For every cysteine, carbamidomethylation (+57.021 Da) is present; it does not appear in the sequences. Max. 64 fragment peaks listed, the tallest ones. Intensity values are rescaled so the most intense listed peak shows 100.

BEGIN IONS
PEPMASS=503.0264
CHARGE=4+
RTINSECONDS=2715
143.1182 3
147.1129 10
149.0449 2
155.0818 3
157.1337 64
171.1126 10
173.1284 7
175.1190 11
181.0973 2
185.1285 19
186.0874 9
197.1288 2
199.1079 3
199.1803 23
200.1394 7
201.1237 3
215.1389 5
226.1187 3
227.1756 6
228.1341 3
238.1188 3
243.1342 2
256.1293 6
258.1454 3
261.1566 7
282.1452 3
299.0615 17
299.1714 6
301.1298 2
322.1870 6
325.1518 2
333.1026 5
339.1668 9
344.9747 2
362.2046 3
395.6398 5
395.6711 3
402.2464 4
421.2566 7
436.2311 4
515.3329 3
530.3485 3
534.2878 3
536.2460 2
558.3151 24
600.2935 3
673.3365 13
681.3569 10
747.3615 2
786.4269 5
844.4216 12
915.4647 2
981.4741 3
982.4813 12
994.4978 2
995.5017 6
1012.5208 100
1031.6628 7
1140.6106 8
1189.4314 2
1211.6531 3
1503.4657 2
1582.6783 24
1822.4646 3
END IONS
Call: AIIGSGPTTAKPEIDHVFR
Confidence in the match: secure
Calculated monoisotopic mass: 2008.0742 Da
Error: +1.2 ppm
Share of listed intensity explained: 63%
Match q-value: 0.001
From protein: Dolichyl-diphosphooligosaccharide--protein glycosyltransferase subunit 2 (G4LWX4)
Taxon: Schistosoma mansoni
Neutral mass: 2008.076 Da
Residues whose order the peaks leave open: A1-I2, I3-T9
Fragment annotation: 1012.5208 is y8, 157.1337 is a2, 558.3151 is y4, 199.1803 is internal II-CO, 185.1285 is b2, 673.3365 is y5, 175.1190 is y1, 171.1126 is internal IG, 1140.6106 is y9, 200.1394 is internal AK, 421.2566 is y3, 995.5017 is y8-NH3, 227.1756 is internal II, 256.1293 is internal GPT, 322.1870 is y2, 786.4269 is y6, 215.1389 is internal EI-CO, 155.0818 is internal GP, 199.1079 is internal PT, 258.1454 is internal IGS, 143.1182 is internal IG-CO, 1211.6531 is y10, 238.1188 is internal GPT-H2O, 181.0973 is internal PT-H2O, 243.1342 is internal EI, 915.4647 is y7

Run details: The material is from Schistosoma mansoni. Conditions of this sample: material: esophageal fragment; time: adult, 45 days after mouse infection. Proteolytic enzyme: trypsin.